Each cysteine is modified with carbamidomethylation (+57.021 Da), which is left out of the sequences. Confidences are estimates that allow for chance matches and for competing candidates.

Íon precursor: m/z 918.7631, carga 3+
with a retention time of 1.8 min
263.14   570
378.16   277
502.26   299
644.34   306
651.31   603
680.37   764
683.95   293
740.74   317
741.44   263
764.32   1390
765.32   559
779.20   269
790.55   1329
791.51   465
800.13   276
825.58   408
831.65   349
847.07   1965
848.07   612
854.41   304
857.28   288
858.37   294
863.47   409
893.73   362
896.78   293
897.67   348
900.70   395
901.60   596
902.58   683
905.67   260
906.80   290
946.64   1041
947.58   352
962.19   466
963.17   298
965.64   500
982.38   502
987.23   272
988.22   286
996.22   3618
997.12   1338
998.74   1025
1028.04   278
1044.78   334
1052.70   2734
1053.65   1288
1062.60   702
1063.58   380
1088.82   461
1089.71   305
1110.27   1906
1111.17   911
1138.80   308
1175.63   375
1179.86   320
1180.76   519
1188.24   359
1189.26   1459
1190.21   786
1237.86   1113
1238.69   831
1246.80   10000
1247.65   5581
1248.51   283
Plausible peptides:
1) YHTDDNNHQGALNVIQAVLDGTDPF (0.90)
Modifications: none | Elemental formula: C119H176N34O42 | Calculated mass: 2753.2681 Da | Mass error: -0.2 ppm | Intensity explained: 54% | Bond coverage: 9 of 24 | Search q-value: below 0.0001 | Order taken from the database: Y1-L12, N13-V14, Q16-A17, G21-T22, P24-F25
Ion assignments:
b23++: 1246.80
b18++: 996.22
b19++: 1052.70
b15++: 847.07
b20++: 1110.27
b22++: 1189.26
y7: 764.32
b14++: 790.55
b23-H2O++: 1237.86
b17++: 946.64
y10: 1062.60
y6: 651.31
y2: 263.14
y7 M+1: 765.32
y8: 863.47
y10 M+1: 1063.58
y11: 1175.63
b12++: 683.95
y3: 378.16

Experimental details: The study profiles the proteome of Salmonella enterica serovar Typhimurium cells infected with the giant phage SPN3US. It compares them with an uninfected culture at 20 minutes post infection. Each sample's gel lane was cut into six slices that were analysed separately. The proteins were cleaved with trypsin. Instrument | LTQ Orbitrap Velos. Fragments were measured at unit resolution, so match them within 0.5 m/z.